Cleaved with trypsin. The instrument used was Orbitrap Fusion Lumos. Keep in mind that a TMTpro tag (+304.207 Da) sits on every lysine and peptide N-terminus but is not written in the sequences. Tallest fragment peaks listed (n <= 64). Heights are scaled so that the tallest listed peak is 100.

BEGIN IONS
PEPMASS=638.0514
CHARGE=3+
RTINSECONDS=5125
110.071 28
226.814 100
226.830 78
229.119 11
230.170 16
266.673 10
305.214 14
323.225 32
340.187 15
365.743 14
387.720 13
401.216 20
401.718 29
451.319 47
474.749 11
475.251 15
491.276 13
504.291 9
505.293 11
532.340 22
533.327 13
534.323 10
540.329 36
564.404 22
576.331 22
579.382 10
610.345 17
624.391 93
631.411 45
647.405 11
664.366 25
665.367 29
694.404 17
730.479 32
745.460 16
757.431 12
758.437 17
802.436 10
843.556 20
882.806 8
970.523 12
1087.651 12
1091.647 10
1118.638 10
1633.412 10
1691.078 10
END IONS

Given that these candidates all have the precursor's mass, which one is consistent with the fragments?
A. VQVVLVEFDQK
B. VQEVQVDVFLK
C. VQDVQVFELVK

The peptide is VQVVLVEFDQK (A). Matched b and y fragment ions: 8 for A, 3 for B and 2 for C.

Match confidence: very strong, 99%
Identified fragments: 451.319 -> y1 | 579.382 -> y2 | 694.404 -> y3 | 970.523 -> y5 | 532.340 -> b2 | 631.411 -> b3 | 730.479 -> b4 | 843.556 -> b5 | 305.214 -> cleaved tag